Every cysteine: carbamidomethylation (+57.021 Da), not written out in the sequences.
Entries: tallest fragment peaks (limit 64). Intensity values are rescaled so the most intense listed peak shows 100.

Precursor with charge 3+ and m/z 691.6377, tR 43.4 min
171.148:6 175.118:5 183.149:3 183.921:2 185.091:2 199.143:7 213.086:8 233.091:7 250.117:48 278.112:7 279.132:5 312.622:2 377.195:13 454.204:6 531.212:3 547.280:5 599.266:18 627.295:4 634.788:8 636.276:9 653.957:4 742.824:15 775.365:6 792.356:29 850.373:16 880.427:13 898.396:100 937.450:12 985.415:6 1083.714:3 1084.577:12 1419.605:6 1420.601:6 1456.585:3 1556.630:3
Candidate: NYPDVSEVFDRDGSDAMR (strong)
Molecular formula: C86H129N25O33S; Matched intensity: 70%; Bonds covered: 8 of 17; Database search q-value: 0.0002; Species: Mycolicibacterium smegmatis; Precursor neutral mass: 2071.891 Da; Residues the ladder does not order: N1-Y2, P3-D4, S6-E7, V8-D10, R11-D12, G13-D15, A16-M17
Labelled peaks: 898.40 y16++, 250.12 a2, 792.36 y14++, 599.27 y16+++, 742.82 y13++, 377.20 y3, 636.28 y6, 634.79 y11++, 213.09 internal PD, 278.11 b2, 1420.60 b12-NH3, 454.20 y8++, 1419.61 b12-H2O, 175.12 y1, 627.30 internal PDVSEV, 185.09 internal PD-CO

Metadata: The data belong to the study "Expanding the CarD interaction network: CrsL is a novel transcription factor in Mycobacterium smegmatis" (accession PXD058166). Organism(s): Mycolicibacterium smegmatis. Sample conditions: material: cells; genotype: wild type (untagged); time: stationary phase (24 h); medium: Middlebrook 7H9 with 0.2% glycerol and 0.05% Tween 80; extract: anti-FLAG immunoprecipitation eluate. Protein cleavage by trypsin. The measurements used Orbitrap Fusion Lumos as the mass spectrometer and HCD for fragmentation.